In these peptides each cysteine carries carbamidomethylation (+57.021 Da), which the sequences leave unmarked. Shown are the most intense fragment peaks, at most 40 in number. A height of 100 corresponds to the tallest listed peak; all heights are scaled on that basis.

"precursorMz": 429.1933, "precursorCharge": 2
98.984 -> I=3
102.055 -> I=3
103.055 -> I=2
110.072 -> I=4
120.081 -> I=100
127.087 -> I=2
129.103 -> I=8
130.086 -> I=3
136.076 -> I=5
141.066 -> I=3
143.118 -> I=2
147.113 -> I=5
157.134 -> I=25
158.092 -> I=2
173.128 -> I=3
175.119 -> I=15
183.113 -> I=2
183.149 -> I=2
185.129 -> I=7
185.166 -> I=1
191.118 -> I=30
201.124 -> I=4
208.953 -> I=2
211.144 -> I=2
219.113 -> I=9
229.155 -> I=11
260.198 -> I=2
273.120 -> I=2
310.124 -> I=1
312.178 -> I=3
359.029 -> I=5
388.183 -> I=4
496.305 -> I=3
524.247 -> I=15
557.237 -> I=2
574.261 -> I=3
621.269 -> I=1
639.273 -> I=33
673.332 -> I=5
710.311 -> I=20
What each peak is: 120.081 [immonium F], 639.273 [y5], 191.118 [a2], 710.311 [y6], 524.247 [y4], 175.119 [y1], 219.113 [b2], 158.092 [y1-NH3], 273.120 [y2-NH3], 621.269 [y5-H2O]
Leading candidate: FADSFDR, probability 95%
Precursor mass error: +0.6 ppm; Share of listed intensity explained: 64%; Cleavage: one end was not made by the enzyme; Order not fixed by the main ion series: S4-D6

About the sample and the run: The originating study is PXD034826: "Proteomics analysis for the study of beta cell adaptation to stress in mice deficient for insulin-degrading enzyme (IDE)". Source organism: Mus musculus. Sample details: strain: NOD; material: pancreatic islets. Protein cleavage by trypsin. Run on timsTOF. Fragment peaks have been charge-reduced to 1+ wherever their charge could be determined.